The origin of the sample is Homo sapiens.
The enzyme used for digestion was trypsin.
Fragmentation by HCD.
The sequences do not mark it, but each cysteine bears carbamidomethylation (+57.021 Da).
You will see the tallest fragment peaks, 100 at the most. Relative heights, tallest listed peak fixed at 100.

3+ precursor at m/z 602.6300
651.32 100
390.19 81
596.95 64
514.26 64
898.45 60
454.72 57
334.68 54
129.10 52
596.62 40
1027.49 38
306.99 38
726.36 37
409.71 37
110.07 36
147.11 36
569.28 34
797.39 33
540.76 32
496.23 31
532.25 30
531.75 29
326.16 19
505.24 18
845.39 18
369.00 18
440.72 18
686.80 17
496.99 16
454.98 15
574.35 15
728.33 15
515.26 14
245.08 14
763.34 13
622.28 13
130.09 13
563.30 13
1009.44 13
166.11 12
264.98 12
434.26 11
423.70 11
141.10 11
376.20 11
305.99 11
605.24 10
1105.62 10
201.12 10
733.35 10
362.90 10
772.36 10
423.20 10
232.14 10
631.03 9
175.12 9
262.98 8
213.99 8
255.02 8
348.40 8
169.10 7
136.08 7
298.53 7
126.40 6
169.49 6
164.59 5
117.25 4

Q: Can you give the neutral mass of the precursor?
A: 1804.868 Da, where the mass equals 3 times (m/z − 1.00728).

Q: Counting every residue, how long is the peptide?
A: Residue count: 15.

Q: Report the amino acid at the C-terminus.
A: Lysine, symbol K.

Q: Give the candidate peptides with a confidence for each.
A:
* REVEHQETAYETSVK 0.99

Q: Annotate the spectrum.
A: H immonium at 110.07, y1-H2O at 129.10, y1-NH3 at 130.09, Y immonium at 136.08, y1 at 147.11, b5(2+) at 326.16, b6(2+) at 390.19, y4 at 434.26, y8-H2O(2+) at 440.72, b7(2+) at 454.72, b8-H2O(2+) at 496.23, b8(2+) at 505.24, b4 at 514.26, b9-H2O(2+) at 531.75, b9-NH3(2+) at 532.25, b9(2+) at 540.76, y5 at 563.30, y10-H2O(2+) at 569.28, precursor-H2O(3+) at 596.62, precursor-NH3(3+) at 596.95, b10(2+) at 622.28, b5 at 651.32, b11(2+) at 686.80, y6 at 726.36, b12-H2O(2+) at 728.33, y7 at 797.39, y8 at 898.45, y9 at 1027.49